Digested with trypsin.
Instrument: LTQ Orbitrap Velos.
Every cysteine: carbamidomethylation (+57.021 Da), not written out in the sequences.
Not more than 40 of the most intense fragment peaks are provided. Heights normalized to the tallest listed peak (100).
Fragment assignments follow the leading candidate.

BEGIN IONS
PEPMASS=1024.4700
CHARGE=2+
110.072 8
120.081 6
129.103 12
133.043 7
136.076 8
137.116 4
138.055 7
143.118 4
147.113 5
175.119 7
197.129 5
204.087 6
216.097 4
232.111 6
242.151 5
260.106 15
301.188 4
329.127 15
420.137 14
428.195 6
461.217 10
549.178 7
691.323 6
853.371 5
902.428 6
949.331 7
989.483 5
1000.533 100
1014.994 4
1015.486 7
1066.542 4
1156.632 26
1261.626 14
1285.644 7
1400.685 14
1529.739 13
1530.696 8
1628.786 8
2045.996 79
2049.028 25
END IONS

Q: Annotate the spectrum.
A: 129.103 = y1-H2O, 133.043 = imm(C(cam)), 147.113 = y1, 197.129 = int(VP), 232.111 = a2, 260.106 = b2, 301.188 = y3, 420.137 = b3, 461.217 = y4, 549.178 = int(CCVE), 691.323 = y6, 949.331 = b8, 1000.533 = y9, 1156.632 = y11, 1285.644 = y12, 1400.685 = y13, 1529.739 = y14, 1628.786 = y15

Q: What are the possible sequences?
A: VCCVEDEGVPVIMVCGPK [confident, 99%]

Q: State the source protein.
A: Polynucleotide 5'-hydroxyl-kinase NOL9 (NOL9, A0A8V0Z2D6), residues 242 to 259.

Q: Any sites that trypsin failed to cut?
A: No site was missed.

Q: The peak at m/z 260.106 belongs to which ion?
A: The ion at m/z 260.106 is b2, corresponding to the first 2 residues (VC), charge 1+.